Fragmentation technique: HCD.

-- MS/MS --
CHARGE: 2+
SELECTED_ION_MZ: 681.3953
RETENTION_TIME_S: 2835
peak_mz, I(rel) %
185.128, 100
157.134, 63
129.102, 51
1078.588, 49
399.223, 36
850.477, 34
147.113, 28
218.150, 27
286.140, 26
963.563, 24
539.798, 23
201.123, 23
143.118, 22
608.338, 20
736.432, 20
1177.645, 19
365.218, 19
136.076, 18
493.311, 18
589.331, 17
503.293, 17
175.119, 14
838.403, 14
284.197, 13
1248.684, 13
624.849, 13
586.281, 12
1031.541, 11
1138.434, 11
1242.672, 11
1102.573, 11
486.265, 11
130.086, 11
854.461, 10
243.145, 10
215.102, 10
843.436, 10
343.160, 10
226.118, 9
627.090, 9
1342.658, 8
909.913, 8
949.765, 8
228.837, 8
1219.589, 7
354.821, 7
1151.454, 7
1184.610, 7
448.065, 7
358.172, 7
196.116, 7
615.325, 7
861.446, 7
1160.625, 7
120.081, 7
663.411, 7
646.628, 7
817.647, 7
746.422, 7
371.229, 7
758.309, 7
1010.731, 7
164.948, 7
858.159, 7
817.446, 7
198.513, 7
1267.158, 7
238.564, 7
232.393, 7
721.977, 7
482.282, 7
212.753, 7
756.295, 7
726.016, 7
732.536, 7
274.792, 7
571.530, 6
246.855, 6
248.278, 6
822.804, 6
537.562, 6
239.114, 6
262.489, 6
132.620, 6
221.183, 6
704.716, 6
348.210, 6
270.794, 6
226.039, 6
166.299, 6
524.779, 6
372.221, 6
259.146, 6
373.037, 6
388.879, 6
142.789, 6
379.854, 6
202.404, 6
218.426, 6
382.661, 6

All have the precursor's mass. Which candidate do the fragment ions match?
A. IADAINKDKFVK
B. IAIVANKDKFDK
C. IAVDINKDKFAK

Select C (IAVDINKDKFAK). b and y ions with a match: 7 for A, 7 for B and 18 for C.

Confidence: 0.99
Peak identities: {"F immonium": 120.081, "y1-H2O": 129.102, "y1-NH3": 130.086, "y1": 147.113, "a2": 157.134, "b2": 185.128, "y2-NH3": 201.123, "internal VD": 215.102, "y2": 218.150, "internal NK": 243.145, "b3": 284.197, "internal AVD": 286.140, "internal DIN": 343.160, "internal NKD": 358.172, "y3": 365.218, "a4": 371.229, "internal KDK": 372.221, "b4": 399.223, "y8++": 482.282, "internal NKDK": 486.265, "y4": 493.311, "y9++": 539.798, "y10++": 589.331, "y5": 608.338, "y11++": 624.849, "y6": 736.432, "y7": 850.477, "y8": 963.563, "y9": 1078.588, "y10-NH3": 1160.625, "y10": 1177.645, "y11": 1248.684}